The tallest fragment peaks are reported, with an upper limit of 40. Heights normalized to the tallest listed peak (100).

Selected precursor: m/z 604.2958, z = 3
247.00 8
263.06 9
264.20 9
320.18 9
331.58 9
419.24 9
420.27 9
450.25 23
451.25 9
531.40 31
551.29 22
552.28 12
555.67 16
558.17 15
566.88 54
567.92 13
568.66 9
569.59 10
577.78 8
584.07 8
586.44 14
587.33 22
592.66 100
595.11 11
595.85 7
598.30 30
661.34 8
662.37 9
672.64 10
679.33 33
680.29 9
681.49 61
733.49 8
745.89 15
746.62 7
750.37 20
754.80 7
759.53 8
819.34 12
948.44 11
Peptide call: AGFNTEAQELAQTFQR - 0.90
Elemental formula: C78H119N23O27; Backbone bonds with an ion: 7 of 15; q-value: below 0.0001; Measured neutral mass: 1809.866 Da
Ion assignments:
b13²⁺: 681.49
b11²⁺: 566.88
y5: 679.33
b10²⁺: 531.40
prec-H2O³⁺: 598.30
y3: 450.25
y10-H2O²⁺: 587.33
y4: 551.29
y6: 750.37
b14-H2O²⁺: 745.89
b8: 819.34
b9: 948.44
y3+i: 451.25
y5+i: 680.29
y13-H2O²⁺: 759.53
b14²⁺: 754.80

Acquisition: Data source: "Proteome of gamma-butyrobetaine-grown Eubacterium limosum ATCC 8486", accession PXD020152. Species sampled: Eubacterium limosum. Sample details: strain: ATCC 8486; genome: CP019962.1; material: cells; treatment: gamma-butyrobetaine as growth substrate; dose: 50 mM; medium: defined anaerobic low salt medium. The protease used was trypsin. The mass spectrometer was Orbitrap Fusion. The fragment scans are low resolution (about ±0.5 m/z).